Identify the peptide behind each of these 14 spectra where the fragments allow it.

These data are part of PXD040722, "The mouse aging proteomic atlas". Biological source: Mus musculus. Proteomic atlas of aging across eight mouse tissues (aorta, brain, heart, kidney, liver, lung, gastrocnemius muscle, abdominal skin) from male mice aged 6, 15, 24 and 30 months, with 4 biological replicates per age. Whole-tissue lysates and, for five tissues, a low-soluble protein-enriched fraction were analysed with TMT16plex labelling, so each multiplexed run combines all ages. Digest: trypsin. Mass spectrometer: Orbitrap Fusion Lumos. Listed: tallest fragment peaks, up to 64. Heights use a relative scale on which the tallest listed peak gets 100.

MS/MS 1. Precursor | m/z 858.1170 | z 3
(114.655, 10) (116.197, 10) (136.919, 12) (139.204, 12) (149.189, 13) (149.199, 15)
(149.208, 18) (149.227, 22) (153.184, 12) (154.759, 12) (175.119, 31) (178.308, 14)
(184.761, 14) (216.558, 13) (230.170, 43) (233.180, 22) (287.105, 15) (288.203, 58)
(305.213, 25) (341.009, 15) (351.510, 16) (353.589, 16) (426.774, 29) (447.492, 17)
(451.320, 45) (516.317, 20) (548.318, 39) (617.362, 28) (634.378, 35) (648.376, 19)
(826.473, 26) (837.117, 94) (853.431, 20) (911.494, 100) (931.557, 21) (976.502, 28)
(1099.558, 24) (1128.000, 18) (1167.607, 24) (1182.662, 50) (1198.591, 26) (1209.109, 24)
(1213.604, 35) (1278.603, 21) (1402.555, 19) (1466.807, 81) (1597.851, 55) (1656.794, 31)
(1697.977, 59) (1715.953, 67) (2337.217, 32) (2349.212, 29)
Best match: (tmtpro)-K(tmtpro)DENSINGMPNM(ox)TVELR
Confidence in the match: more likely than not
Alternative assignments: (tmtpro)-K(tmtpro)DENSINGM(ox)PNMTVELR - less likely
Protein match: Glycogen debranching enzyme (Agl, F8VPN4) | Taxon: Mus musculus
What each peak is (top candidate):
175.119 → y1
288.203 → y2
516.317 → y4
617.362 → y5
426.774 → b2++
548.318 → b4++
1182.662 → b5
648.376 → b6++
1466.807 → b8
1597.851 → b9
911.494 → y8-CH4SO
1099.558 → y10-CH4SO
1213.604 → y11-CH4SO
1656.794 → y15-CH4SO
305.213 → cleaved tag

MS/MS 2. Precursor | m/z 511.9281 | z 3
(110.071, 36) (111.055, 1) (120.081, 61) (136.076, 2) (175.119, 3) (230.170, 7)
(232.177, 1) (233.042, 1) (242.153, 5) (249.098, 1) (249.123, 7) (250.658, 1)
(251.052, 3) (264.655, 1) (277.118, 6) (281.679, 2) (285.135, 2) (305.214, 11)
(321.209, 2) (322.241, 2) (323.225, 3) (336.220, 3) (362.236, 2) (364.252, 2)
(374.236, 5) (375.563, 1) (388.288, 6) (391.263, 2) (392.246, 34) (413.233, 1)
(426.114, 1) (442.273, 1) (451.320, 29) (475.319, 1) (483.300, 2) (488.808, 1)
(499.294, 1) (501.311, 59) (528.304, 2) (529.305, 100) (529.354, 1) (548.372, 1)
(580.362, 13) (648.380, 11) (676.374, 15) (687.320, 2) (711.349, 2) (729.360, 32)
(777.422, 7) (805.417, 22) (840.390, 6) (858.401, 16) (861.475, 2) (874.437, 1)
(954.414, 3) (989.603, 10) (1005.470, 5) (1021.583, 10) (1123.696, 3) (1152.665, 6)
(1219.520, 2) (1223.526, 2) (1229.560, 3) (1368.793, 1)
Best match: [+304.2071]-SHFEC[+45.9877]EK[+304.2071]
Confidence in the match: highly likely
Protein match: Tight junction protein 2 (Tjp2, Q9Z0U1) | Taxon: Mus musculus
What each peak is:
451.320 → y1
580.362 → y2
729.360 → y3
858.401 → y4
1005.470 → y5
392.246 → b1
529.305 → b2
676.374 → b3
805.417 → b4
954.414 → b5
281.679 → y2-H2O++
711.349 → y3-H2O
840.390 → y4-H2O
364.252 → a1
501.311 → a2
648.380 → a3
777.422 → a4
249.123 → internal-FE-CO
277.118 → internal-FE
285.135 → internal-HF
426.114 → internal-FEC[+45.9877]
110.071 → immonium H
120.081 → immonium F
305.214 → cleaved tag

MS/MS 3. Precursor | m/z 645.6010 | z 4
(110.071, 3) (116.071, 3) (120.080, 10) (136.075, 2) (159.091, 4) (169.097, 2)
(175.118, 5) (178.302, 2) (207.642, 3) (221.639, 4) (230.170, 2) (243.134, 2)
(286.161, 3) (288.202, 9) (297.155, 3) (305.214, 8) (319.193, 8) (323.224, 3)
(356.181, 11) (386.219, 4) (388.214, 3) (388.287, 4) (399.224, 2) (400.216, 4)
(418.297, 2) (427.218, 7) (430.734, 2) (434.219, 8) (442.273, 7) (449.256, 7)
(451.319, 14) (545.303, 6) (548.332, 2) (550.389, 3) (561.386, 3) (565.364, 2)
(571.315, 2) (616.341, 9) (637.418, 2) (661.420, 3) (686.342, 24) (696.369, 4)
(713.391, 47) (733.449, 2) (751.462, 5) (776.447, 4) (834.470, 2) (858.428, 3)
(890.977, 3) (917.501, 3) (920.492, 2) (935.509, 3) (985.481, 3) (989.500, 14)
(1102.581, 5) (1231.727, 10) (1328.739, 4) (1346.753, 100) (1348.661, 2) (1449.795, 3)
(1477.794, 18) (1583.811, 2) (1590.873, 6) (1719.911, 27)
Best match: (tmtpro)-HEDLK(tmtpro)DMLEFPAQELR
Confidence in the match: almost certain
Theoretical neutral mass: 2578.3711 Da | Backbone bonds with an ion: 14 of 15 | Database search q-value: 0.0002 | Protein match: Transcription elongation factor SPT5 (Supt5h, O55201) | Taxon: Mus musculus
What each peak is:
175.118 → y1
288.202 → y2
545.303 → y4
616.341 → y5
713.391 → y6
430.734 → y7++
989.500 → y8
1102.581 → y9
1348.661 → y11
890.977 → y12++
442.273 → b1
221.639 → b1++
571.315 → b2
286.161 → b2++
686.342 → b3
400.216 → b4++
1231.727 → b5
1346.753 → b6
1477.794 → b7
1590.873 → b8
1719.911 → b9
696.369 → y6-NH3
1328.739 → b6-H2O
1449.795 → a7
169.097 → internal-PA
243.134 → internal-LE
297.155 → internal-PAQ
548.332 → internal-K(tmtpro)D
661.420 → internal-DLK(tmtpro)
776.447 → internal-DLK(tmtpro)D
110.071 → immonium H
120.080 → immonium F
305.214 → cleaved tag

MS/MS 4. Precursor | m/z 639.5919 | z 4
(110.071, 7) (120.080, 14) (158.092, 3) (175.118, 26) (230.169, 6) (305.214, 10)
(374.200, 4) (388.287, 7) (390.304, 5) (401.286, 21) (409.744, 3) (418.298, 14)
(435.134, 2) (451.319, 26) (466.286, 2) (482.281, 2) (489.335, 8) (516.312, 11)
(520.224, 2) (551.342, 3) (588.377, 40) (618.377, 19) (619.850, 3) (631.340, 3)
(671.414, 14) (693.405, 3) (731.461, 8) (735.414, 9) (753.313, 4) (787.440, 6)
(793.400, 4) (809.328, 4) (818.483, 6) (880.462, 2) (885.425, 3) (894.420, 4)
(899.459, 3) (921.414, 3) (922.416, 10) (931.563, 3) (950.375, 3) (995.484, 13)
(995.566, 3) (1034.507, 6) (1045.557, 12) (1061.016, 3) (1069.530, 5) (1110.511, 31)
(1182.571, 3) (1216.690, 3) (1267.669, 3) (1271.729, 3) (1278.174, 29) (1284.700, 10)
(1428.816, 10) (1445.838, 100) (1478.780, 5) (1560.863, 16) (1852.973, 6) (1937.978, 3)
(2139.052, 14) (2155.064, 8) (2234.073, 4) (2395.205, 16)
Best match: [+304.2071]-IAELC[+45.9877]DDPK[+304.2071]ERDDILR
Confidence in the match: highly likely
Protein match: Vinculin (Vcl, Q64727) | Taxon: Mus musculus
What each peak is:
175.118 → y1
401.286 → y3
516.312 → y4
631.340 → y5
787.440 → y6
1445.838 → y9
1560.863 → y10
1937.978 → y13
1069.530 → y15++
418.298 → b1
489.335 → b2
618.377 → b3
731.461 → b4
880.462 → b5
995.484 → b6
1110.511 → b7
2155.064 → b13
158.092 → y1-NH3
899.459 → y7-NH3
1428.816 → y9-NH3
1061.016 → y15-NH3++
390.304 → a1
1278.174 → prec++
1045.557 → internal-PK[+304.2071]ERDD
305.214 → cleaved tag

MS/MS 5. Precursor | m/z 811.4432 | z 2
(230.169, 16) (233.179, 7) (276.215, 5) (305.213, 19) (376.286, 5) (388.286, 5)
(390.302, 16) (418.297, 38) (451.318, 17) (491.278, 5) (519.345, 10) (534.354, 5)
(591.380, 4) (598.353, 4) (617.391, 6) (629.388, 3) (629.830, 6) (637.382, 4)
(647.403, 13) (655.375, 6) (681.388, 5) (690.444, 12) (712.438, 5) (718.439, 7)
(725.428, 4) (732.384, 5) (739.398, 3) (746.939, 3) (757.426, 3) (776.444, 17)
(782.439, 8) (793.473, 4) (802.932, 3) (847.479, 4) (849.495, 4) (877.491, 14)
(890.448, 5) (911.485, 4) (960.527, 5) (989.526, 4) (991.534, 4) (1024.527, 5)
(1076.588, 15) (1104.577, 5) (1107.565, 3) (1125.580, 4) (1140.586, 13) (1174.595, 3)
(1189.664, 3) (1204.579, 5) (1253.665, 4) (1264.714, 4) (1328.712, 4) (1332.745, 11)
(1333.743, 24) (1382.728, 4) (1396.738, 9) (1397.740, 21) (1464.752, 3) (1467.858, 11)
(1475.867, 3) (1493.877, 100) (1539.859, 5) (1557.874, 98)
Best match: (tmtpro)-ITQETM(ox)M(ox)K(tmtpro)
Confidence in the match: almost certain
Theoretical neutral mass: 1620.8712 Da | Backbone bonds with an ion: 7 of 7 | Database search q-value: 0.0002
What each peak is:
451.318 → y1
598.353 → y2
1204.579 → y7
418.297 → b1
519.345 → b2
647.403 → b3
776.444 → b4
877.491 → b5
1024.527 → b6
534.354 → y2-CH4SO
681.388 → y3-CH4SO
782.439 → y4-CH4SO
911.485 → y5-CH4SO
1140.586 → y7-CH4SO
629.388 → b3-H2O
960.527 → b6-CH4SO
1107.565 → b7-CH4SO
390.302 → a1
849.495 → a5
802.932 → prec-NH3++
305.213 → cleaved tag

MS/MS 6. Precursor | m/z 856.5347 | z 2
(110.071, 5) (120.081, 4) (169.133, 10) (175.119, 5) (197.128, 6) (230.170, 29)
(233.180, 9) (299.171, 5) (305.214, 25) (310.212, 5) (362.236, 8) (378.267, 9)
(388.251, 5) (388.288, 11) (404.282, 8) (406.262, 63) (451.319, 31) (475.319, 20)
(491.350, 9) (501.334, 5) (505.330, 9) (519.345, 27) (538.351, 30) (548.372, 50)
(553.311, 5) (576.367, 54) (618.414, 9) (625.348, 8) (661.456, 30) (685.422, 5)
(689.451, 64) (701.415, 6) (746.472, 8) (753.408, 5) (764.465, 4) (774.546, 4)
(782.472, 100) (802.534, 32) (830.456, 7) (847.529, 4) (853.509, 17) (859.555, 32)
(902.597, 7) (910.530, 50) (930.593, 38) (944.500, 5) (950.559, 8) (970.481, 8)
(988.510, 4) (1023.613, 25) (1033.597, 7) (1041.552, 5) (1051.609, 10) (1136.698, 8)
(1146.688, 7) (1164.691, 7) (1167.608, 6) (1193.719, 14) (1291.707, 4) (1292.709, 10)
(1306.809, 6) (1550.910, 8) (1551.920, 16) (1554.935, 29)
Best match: (tmtpro)-TVLQGFTIPK(tmtpro)
Confidence in the match: almost certain
Theoretical neutral mass: 1711.0529 Da | Backbone bonds with an ion: 8 of 9 | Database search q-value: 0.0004 | Protein match: Cytochrome P450 2U1 (Cyp2u1, Q9CX98) | Taxon: Mus musculus
What each peak is:
451.319 → y1
548.372 → y2
661.456 → y3
1306.809 → y9
406.262 → b1
505.330 → b2
618.414 → b3
746.472 → b4
950.559 → b6
1051.609 → b7
1164.691 → b8
1033.597 → b7-H2O
1146.688 → b8-H2O
378.267 → a1
1023.613 → a7
1136.698 → a8
847.529 → prec-H2O++
299.171 → internal-LQG
120.081 → immonium F
305.214 → cleaved tag

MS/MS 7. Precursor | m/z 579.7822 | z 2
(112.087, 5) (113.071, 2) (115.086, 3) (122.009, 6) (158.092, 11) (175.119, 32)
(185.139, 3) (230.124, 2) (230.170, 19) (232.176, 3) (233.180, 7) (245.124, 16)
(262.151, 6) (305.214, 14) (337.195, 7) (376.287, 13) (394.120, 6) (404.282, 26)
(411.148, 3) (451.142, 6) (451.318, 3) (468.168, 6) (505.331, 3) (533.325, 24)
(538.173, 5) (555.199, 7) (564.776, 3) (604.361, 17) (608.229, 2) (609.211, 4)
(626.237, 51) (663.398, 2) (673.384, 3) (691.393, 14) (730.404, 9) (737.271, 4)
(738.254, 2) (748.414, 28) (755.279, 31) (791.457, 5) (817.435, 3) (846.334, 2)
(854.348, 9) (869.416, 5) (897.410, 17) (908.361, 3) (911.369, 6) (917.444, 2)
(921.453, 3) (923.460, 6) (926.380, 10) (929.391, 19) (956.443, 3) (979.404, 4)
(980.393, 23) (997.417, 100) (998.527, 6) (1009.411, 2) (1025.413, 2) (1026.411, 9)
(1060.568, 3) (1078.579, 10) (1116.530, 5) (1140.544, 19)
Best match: [+304.2071]-VEASGC[+45.9877]SR
Confidence in the match: highly likely
Protein match: Obscurin (Obscn, A2AAJ9) | Taxon: Mus musculus
What each peak is:
175.119 → y1
262.151 → y2
411.148 → y3
468.168 → y4
555.199 → y5
626.237 → y6
755.279 → y7
404.282 → b1
533.325 → b2
604.361 → b3
691.393 → b4
748.414 → b5
897.410 → b6
158.092 → y1-NH3
245.124 → y2-NH3
394.120 → y3-NH3
451.142 → y4-NH3
538.173 → y5-NH3
608.229 → y6-H2O
609.211 → y6-NH3
737.271 → y7-H2O
738.254 → y7-NH3
673.384 → b4-H2O
730.404 → b5-H2O
376.287 → a1
505.331 → a2
663.398 → a4
869.416 → a6
112.087 → immonium R-NH3
305.214 → cleaved tag

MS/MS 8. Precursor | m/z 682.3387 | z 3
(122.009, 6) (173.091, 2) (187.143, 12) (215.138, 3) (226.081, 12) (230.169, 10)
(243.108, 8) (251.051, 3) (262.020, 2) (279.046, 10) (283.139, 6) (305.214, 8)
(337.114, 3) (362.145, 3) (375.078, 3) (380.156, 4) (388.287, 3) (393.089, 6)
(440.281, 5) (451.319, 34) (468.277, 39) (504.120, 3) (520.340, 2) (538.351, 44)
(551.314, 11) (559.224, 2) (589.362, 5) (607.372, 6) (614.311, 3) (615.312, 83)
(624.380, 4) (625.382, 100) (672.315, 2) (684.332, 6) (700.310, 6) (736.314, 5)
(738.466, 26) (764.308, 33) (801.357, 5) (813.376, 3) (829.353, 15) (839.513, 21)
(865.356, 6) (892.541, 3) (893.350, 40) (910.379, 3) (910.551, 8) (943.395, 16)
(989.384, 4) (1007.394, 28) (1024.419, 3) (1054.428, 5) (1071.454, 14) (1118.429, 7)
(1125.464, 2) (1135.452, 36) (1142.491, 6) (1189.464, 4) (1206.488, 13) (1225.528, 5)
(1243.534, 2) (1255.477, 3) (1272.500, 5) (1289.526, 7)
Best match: [+304.2071]-YM[+15.9949]C[+45.9877]ENQATISSK[+304.2071]
Confidence in the match: highly likely
Protein match: Albumin (Alb, P07724) | Taxon: Mus musculus
What each peak is:
451.319 → y1
538.351 → y2
625.382 → y3
738.466 → y4
839.513 → y5
910.551 → y6
468.277 → b1
615.312 → b2
764.308 → b3
893.350 → b4
1007.394 → b5
1135.452 → b6
1206.488 → b7
520.340 → y2-H2O
607.372 → y3-H2O
892.541 → y6-H2O
551.314 → b2-CH4SO
700.310 → b3-CH4SO
829.353 → b4-CH4SO
943.395 → b5-CH4SO
989.384 → b5-H2O
1071.454 → b6-CH4SO
1118.429 → b6-NH3
1142.491 → b7-CH4SO
1189.464 → b7-NH3
1243.534 → b8-CH4SO
1289.526 → b8-H2O
440.281 → a1
736.314 → a3
865.356 → a4
173.091 → internal-AT
187.143 → internal-TI-CO
215.138 → internal-TI
243.108 → internal-NQ
251.051 → internal-C[+45.9877]E-CO
279.046 → internal-C[+45.9877]E
375.078 → internal-C[+45.9877]EN-H2O
393.089 → internal-C[+45.9877]EN
305.214 → cleaved tag

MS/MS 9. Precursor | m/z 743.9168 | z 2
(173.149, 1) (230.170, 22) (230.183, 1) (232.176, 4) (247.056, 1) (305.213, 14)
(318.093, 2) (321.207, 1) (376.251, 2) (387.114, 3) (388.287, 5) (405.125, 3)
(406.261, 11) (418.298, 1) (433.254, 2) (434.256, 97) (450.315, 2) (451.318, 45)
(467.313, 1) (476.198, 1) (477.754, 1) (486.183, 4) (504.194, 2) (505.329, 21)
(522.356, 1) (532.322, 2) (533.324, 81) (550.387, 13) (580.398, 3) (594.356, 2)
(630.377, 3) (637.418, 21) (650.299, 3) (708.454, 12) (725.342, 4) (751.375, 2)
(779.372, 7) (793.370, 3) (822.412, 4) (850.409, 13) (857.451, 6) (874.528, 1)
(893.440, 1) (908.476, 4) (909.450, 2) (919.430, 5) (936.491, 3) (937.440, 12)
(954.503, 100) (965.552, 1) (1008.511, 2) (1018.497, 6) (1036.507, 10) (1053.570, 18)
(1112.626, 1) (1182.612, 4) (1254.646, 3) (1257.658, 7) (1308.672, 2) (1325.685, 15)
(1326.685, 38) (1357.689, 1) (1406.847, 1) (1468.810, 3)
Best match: [+304.2071]-EVPC[+45.9877]ASVK[+304.2071]
Confidence in the match: highly likely
Protein match: Complement component C7 (C7, D3YXF5) | Taxon: Mus musculus
What each peak is:
451.318 → y1
550.387 → y2
637.418 → y3
708.454 → y4
857.451 → y5
954.503 → y6
477.754 → y6++
1053.570 → y7
434.256 → b1
533.324 → b2
630.377 → b3
779.372 → b4
850.409 → b5
937.440 → b6
1036.507 → b7
936.491 → y6-H2O
919.430 → b6-H2O
1018.497 → b7-H2O
406.261 → a1
505.329 → a2
751.375 → a4
822.412 → a5
909.450 → a6
1008.511 → a7
247.056 → internal-PC[+45.9877]
318.093 → internal-PC[+45.9877]A
405.125 → internal-PC[+45.9877]AS
504.194 → internal-PC[+45.9877]ASV
305.213 → cleaved tag

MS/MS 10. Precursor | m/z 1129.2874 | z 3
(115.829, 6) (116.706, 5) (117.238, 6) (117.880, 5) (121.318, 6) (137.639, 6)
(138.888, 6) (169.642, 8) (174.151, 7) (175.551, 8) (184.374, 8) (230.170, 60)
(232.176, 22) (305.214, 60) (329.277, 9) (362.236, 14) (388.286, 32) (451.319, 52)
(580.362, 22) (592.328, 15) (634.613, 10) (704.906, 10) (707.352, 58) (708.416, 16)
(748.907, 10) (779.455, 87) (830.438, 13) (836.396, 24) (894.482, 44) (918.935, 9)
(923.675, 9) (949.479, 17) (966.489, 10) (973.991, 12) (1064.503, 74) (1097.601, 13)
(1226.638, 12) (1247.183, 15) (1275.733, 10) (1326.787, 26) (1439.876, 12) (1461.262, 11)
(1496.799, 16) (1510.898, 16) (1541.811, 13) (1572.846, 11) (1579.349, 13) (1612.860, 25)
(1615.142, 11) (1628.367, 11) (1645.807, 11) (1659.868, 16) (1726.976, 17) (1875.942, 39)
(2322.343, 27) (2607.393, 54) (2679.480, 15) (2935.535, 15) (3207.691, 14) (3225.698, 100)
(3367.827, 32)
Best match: (tmtpro)-GTEDELDK(tmtpro)YSEALK(tmtpro)DAQEK(tmtpro)
Confidence in the match: almost certain
Theoretical neutral mass: 3384.8407 Da | Backbone bonds with an ion: 16 of 18 | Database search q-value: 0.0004
What each peak is:
451.319 → y1
580.362 → y2
708.416 → y3
779.455 → y4
894.482 → y5
1326.787 → y6
1439.876 → y7
1510.898 → y8
1726.976 → y10
2322.343 → y12
1275.733 → y14++
2679.480 → y15
362.236 → b1
592.328 → b3
707.352 → b4
836.396 → b5
949.479 → b6
1064.503 → b7
1496.799 → b8
748.907 → b8++
1659.868 → b9
830.438 → b9++
1875.942 → b11
973.991 → b12++
2607.393 → b15
2935.535 → b18
305.214 → cleaved tag

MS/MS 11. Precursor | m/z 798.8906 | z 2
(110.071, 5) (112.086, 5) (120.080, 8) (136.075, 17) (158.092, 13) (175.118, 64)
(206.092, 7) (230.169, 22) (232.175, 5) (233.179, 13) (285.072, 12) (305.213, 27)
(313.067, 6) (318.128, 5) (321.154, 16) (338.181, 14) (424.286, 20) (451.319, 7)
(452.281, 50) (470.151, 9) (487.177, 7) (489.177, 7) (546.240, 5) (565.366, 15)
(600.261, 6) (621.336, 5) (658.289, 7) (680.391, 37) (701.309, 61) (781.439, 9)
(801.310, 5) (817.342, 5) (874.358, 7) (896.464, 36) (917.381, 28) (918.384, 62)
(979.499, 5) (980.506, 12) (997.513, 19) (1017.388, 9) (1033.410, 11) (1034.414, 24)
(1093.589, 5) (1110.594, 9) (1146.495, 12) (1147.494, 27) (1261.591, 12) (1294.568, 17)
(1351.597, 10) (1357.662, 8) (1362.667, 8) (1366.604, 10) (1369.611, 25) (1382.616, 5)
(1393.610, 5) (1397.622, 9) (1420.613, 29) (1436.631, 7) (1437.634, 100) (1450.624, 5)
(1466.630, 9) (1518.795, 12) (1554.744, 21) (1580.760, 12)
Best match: [+304.2071]-FLDTDTIC[+45.9877]YR
Confidence in the match: highly likely
Protein match: ATP synthase mitochondrial F1 complex assembly factor 2 (Atpaf2, Q91YY4) | Taxon: Mus musculus
What each peak is:
175.118 → y1
338.181 → y2
487.177 → y3
600.261 → y4
701.309 → y5
917.381 → y7
452.281 → b1
565.366 → b2
680.391 → b3
781.439 → b4
896.464 → b5
997.513 → b6
1110.594 → b7
158.092 → y1-NH3
321.154 → y2-NH3
470.151 → y3-NH3
979.499 → b6-H2O
424.286 → a1
285.072 → internal-C[+45.9877]Y-CO
313.067 → internal-C[+45.9877]Y
318.128 → internal-TDT
112.086 → immonium R-NH3
120.080 → immonium F
136.075 → immonium Y
305.213 → cleaved tag

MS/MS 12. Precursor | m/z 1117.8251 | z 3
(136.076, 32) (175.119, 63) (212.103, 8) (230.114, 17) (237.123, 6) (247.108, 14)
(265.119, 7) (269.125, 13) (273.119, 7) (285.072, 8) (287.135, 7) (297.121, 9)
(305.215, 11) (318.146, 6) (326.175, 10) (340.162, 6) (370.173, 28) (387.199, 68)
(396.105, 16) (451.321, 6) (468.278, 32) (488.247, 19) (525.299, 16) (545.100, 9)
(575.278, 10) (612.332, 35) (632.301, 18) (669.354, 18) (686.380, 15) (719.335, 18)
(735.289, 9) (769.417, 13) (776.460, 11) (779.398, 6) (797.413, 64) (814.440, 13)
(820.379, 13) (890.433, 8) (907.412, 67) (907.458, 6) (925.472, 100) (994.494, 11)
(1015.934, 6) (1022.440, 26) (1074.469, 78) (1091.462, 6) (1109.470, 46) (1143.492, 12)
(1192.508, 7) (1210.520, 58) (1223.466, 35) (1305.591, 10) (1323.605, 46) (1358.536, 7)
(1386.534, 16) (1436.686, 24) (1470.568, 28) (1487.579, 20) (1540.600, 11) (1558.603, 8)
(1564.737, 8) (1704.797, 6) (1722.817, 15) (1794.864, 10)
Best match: [+304.2071]-YGSGQQC[+45.9877]C[+45.9877]YTAAGTQLLTSDSTSGSTPDR
Confidence in the match: highly likely
Protein match: Sushi domain-containing protein 2 (Susd2, Q9DBX3) | Taxon: Mus musculus
What each peak is:
175.119 → y1
387.199 → y3
488.247 → y4
575.278 → y5
632.301 → y6
719.335 → y7
820.379 → y8
907.412 → y9
1022.440 → y10
1109.470 → y11
1210.520 → y12
1323.605 → y13
1436.686 → y14
1564.737 → y15
1722.817 → y17
468.278 → b1
525.299 → b2
612.332 → b3
669.354 → b4
797.413 → b5
925.472 → b6
1074.469 → b7
1223.466 → b8
1386.534 → b9
1487.579 → b10
1558.603 → b11
273.119 → y2-NH3
370.173 → y3-NH3
1091.462 → y11-H2O
1192.508 → y12-H2O
1305.591 → y13-H2O
1704.797 → y17-H2O
779.398 → b5-H2O
907.458 → b6-H2O
1540.600 → b11-H2O
769.417 → a5
1358.536 → a9
212.103 → internal-TQ-H2O
230.114 → internal-TQ
237.123 → internal-YT-CO
247.108 → internal-YT-H2O
265.119 → internal-YT
269.125 → internal-GTQ-H2O
287.135 → internal-GTQ
136.076 → immonium Y
305.215 → cleaved tag

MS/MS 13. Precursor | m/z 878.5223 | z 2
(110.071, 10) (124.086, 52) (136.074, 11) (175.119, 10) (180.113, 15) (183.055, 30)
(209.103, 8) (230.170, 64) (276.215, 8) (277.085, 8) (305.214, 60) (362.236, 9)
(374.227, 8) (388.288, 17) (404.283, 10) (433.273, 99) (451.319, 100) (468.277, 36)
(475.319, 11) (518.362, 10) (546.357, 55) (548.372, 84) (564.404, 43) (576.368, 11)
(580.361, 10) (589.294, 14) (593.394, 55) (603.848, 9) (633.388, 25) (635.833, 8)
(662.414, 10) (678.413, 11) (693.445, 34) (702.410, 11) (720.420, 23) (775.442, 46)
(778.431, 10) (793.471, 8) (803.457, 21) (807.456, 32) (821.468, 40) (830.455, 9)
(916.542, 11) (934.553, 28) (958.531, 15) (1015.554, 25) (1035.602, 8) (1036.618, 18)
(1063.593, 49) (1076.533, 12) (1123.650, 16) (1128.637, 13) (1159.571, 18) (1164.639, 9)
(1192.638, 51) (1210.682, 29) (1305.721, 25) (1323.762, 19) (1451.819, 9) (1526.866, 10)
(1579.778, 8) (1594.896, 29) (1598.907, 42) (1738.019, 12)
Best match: (tmtpro)-QLSSTIEELK(tmtpro)
Confidence in the match: almost certain
Theoretical neutral mass: 1755.0275 Da | Backbone bonds with an ion: 9 of 9 | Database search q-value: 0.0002 | Protein match: Golgin subfamily A member 2 (Golga2, Q921M4) | Taxon: Mus musculus
What each peak is:
451.319 → y1
564.404 → y2
693.445 → y3
1036.618 → y6
1123.650 → y7
1210.682 → y8
1323.762 → y9
433.273 → b1
546.357 → b2
633.388 → b3
720.420 → b4
821.468 → b5
934.553 → b6
1063.593 → b7
1192.638 → b8
1305.721 → b9
702.410 → b4-H2O
803.457 → b5-H2O
916.542 → b6-H2O
518.362 → a2
793.471 → a5
1035.602 → a7
1164.639 → a8
305.214 → cleaved tag

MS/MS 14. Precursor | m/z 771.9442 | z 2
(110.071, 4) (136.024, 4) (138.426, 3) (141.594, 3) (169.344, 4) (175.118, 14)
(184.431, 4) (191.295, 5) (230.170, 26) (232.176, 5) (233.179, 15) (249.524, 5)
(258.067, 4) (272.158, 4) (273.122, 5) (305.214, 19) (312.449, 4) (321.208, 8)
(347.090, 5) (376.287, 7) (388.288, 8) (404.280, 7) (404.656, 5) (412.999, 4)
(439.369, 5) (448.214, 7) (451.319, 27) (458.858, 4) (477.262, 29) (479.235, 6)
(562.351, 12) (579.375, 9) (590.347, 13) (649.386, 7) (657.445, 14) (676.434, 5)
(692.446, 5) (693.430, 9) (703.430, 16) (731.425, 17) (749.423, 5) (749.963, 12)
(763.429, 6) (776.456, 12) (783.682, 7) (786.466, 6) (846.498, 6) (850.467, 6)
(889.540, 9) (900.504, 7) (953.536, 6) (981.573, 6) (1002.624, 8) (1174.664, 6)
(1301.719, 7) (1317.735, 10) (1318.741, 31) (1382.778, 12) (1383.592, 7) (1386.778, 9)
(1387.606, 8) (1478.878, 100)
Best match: (tmtpro)-GDILM(ox)NQK(tmtpro)
Confidence in the match: almost certain
Theoretical neutral mass: 1541.8733 Da | Backbone bonds with an ion: 6 of 7 | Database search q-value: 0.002 | Protein match: Protein O-mannosyl-transferase TMTC3 (Tmtc3, Q8BRH0) | Taxon: Mus musculus
What each peak is:
451.319 → y1
579.375 → y2
953.536 → y5
477.262 → b2
590.347 → b3
703.430 → b4
850.467 → b5
776.456 → y4-CH4SO
889.540 → y5-CH4SO
1002.624 → y6-CH4SO
786.466 → b5-CH4SO
900.504 → b6-CH4SO
562.351 → a3
763.429 → prec-NH3++
305.214 → cleaved tag